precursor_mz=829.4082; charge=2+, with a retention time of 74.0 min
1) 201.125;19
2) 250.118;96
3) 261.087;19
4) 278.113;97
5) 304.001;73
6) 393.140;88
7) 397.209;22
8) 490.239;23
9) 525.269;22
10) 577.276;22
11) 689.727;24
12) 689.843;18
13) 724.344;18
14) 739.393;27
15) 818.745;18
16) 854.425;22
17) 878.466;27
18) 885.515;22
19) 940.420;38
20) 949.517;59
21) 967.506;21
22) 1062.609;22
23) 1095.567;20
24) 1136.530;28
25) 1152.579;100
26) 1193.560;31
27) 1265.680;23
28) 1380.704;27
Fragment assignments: {"397.209": "y3 +YSK", "525.269": "y4 +Q", "739.393": "y6 +TI", "854.425": "y7 +D", "967.506": "y8 +L", "1095.567": "y10 +GA", "1152.579": "y11 +G", "1265.680": "y12 +I", "1380.704": "y13 +D", "278.113": "b2 +NY", "393.140": "b3 +D", "261.087": "b2-NH3", "250.118": "a2"}
Plausible peptides:
1) NYDIGGALDTIQYSK	99%
Molecular formula: C73H112N18O26
Precursor error: +1.4 ppm
Bond coverage: 9 of 14
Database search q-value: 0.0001
Protein: Protein ref(2)P (sqstm1, F1Q5Z8)
Organism: Danio rerio
Precursor neutral mass: 1656.802 Da
Order not fixed by the main ion series: N1-Y2, G6-A7, T10-I11, Y13-K15
Likely co-fragmented peptide: GMYDGPVSEFSPMSR, 2+, precursor 830.36. Ions: y5 577.276, y6 724.344, y8 940.420, y11 1193.560

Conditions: Sample species: Danio rerio. Sample conditions: material: photoreceptor outer segments (retina); genotype: bbs1 knockout; time: adult, 5 months; extract: sucrose gradient enriched outer segments. Protease used: trypsin. MS2 spectra: HCD, acquired on Q Exactive HF.